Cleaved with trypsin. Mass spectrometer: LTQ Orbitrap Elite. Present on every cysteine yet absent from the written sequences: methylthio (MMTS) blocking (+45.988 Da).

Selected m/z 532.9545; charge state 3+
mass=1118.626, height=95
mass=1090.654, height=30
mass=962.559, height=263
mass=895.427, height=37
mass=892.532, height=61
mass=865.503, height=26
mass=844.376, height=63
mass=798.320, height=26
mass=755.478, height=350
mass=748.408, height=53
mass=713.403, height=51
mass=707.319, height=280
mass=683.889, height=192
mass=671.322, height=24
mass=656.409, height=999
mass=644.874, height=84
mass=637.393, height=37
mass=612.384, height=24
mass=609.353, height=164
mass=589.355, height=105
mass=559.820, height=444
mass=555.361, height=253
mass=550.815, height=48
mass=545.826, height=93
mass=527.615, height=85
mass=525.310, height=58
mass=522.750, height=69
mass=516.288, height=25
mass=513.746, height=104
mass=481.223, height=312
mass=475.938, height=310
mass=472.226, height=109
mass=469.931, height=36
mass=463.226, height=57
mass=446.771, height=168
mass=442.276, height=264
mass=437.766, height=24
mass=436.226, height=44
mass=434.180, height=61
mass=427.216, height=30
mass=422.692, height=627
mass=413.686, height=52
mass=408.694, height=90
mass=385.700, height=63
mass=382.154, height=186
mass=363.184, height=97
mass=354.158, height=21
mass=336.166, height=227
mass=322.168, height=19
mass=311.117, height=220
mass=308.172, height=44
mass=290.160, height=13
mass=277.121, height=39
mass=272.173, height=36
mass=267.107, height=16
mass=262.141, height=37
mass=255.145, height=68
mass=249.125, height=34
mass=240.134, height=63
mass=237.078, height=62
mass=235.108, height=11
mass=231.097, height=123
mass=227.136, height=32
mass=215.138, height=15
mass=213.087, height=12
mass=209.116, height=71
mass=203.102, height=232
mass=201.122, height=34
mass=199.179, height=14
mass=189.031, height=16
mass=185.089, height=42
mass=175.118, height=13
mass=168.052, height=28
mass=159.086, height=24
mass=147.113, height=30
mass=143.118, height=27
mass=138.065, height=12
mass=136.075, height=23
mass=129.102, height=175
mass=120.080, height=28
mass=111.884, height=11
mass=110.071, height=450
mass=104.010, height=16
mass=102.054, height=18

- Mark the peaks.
  y1 +K at 147.113 | y2 +D at 262.141 | y3 +T at 363.184 | y5 +LI at 589.355 | y7 +YI at 865.503 | y8 +P at 962.559 | y9 +K at 1090.654 | y9²⁺ at 545.826 | y11²⁺ +FE at 683.889 | y12²⁺ +E at 748.408 | b2 +TE at 231.097 | b7 at 895.427 | y1-H2O at 129.102 | b2-H2O at 213.087 | a2 at 203.102 | imm E at 102.054 | imm F at 120.080 | imm Y at 136.075

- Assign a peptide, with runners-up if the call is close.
  1. TEFEKPYILITDK (confidence 99%)